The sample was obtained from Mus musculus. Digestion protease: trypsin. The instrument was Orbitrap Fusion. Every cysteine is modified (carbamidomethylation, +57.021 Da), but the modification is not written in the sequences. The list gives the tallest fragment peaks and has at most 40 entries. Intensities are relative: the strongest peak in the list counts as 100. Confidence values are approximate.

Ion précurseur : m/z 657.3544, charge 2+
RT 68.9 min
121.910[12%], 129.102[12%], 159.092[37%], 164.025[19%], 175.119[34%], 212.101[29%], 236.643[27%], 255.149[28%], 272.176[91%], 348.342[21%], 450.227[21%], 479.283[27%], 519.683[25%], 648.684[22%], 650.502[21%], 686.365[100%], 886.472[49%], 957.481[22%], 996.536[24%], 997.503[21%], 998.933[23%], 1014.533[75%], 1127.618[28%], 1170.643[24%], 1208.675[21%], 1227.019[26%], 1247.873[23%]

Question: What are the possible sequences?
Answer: WIQTVPIWDR - 99%

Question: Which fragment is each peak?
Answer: imm(W) = 159.092 | y1 = 175.119 | a2 = 272.176 | y5 = 686.365 | y7 = 886.472 | y8-H2O = 996.536 | y8-NH3 = 997.503 | y8 = 1014.533 | y9 = 1127.618

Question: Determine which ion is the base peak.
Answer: That's y5 at m/z 686.365, in other words the last 5 residues (PIWDR), charge 1+.

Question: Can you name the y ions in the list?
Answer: y1, y5, y7, y8 and y9.

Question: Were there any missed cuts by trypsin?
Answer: No.